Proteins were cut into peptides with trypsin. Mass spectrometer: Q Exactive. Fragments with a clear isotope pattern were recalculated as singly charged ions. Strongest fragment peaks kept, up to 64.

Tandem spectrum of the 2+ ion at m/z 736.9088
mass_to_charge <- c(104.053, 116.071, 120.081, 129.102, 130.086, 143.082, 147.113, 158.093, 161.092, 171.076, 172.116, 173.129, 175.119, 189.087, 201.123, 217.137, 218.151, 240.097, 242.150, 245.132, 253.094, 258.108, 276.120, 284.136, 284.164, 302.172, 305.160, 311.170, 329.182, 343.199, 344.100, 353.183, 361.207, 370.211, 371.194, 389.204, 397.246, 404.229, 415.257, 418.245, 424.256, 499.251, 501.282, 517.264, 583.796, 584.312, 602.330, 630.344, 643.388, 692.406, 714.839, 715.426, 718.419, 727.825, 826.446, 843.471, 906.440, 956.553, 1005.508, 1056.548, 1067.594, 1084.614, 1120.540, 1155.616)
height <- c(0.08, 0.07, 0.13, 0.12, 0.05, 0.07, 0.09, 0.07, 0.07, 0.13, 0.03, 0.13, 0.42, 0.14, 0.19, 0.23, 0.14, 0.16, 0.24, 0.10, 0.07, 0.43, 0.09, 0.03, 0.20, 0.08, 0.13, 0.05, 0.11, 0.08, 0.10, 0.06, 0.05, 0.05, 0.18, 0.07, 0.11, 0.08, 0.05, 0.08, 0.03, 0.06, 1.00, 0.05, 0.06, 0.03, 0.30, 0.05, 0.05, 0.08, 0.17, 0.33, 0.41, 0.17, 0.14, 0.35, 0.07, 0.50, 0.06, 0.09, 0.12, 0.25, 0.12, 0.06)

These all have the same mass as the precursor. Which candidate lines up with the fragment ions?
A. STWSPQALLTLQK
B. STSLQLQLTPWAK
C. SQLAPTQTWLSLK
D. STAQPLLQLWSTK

It is B, STSLQLQLTPWAK. Matched fragment ions of the b and y series: 2 for A, 13 for B, 2 for C and 2 for D.

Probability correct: 0.99
Peak labels:
mz,ion
129.10,y1-H2O
130.09,y1-NH3
147.11,y1
161.09,a2
171.08,b2-H2O
189.09,b2
201.12,y2-NH3
218.15,y2
242.15,int LQ
258.11,b3-H2O
276.12,b3
302.17,int TSL
311.17,int SLQ-H2O
329.18,int SLQ
343.20,int QLT
361.21,a4
370.21,int QLQ
371.19,b4-H2O
389.20,b4
404.23,y3
499.25,b5-H2O
501.28,y4
517.26,b5
602.33,y5
630.34,b6
826.45,y7-NH3
843.47,y7
956.55,y8
1067.59,y9-NH3
1084.61,y9